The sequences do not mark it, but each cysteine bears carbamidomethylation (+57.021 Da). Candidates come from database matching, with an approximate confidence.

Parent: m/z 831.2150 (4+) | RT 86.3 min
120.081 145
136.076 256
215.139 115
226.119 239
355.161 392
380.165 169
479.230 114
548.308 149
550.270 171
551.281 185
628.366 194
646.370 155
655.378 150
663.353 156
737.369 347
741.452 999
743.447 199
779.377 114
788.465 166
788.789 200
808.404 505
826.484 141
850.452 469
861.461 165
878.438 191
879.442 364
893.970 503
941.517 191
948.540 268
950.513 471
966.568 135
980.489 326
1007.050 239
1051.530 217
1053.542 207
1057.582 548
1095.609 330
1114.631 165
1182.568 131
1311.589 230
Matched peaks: 948.54 y8+, 850.45 y14++, 893.97 y15++, 950.51 y16++, 1007.05 y17++, 1057.58 y18++, 628.37 b6+, 741.45 b7+, 966.57 b9+, 1095.61 b10+, 548.31 b10++, 655.38 b12++, 941.52 y16-H2O++, 646.37 b12-H2O++, 215.14 internal-IT, 226.12 internal-PQ, 355.16 internal-PQE, 120.08 Imm-F
Ranked matches:
#1 KGELSIIPQEITLLSPCLHMLPHLHFGLK: very likely, 90%
Precursor mass error: +5.0 ppm
Intensity explained: 55%
Backbone bonds with an ion: 10 of 28
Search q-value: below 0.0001
Measured neutral mass: 3320.831 Da

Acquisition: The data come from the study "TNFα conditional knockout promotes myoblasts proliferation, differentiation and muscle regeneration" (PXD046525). The sample was prepared from Mus musculus. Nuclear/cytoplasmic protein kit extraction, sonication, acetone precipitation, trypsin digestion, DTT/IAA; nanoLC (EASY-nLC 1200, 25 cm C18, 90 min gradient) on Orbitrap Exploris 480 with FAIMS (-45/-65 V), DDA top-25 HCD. Sample conditions: material: primary myoblasts; genotype: floxed control (Tnf flox); time: 2 days differentiation; extract: cytoplasmic protein fraction. Digestion protease: trypsin. Run on Orbitrap Exploris 480, fragmented with HCD.